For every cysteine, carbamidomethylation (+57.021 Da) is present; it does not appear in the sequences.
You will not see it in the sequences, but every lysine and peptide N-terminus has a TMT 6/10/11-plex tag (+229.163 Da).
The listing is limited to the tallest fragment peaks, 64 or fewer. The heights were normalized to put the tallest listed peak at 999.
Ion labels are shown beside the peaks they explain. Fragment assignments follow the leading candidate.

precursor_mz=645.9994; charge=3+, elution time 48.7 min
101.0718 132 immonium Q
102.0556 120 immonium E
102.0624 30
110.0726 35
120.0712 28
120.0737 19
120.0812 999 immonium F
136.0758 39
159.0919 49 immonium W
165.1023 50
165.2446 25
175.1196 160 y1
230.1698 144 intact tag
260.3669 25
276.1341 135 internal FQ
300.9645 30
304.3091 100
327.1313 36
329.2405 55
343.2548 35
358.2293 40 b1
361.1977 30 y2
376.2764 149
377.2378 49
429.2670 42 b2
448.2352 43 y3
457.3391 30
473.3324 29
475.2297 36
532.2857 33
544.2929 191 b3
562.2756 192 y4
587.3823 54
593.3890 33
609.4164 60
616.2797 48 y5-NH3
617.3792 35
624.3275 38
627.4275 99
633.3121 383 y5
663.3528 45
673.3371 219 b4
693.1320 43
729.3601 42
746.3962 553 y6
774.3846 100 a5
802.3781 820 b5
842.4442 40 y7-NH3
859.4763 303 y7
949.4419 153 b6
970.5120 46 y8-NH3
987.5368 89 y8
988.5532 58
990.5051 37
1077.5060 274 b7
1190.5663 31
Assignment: QADEEFQILANSWR 99%
Modifications: only the fixed ones
Chemical formula: C83[13C]4H131N22[15N]O27
Calculated monoisotopic mass: 1934.9689 Da
Matched intensity: 79%
Backbone bonds with an ion: 13 of 13
Measured neutral mass: 1934.976 Da
Order taken from the database: none

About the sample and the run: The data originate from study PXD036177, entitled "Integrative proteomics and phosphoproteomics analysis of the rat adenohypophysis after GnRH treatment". Sample origin: Rattus norvegicus. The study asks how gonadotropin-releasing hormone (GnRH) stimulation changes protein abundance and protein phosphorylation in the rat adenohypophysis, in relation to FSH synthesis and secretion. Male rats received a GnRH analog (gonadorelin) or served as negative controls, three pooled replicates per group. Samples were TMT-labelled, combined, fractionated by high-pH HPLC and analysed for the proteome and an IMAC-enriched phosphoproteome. Conditions of this sample: material: adenohypophysis; multiplexed conditions: negative control and GnRH (gonadorelin) treated. The peptides result from digestion with trypsin. How were the spectra acquired? On Q Exactive HF, using HCD.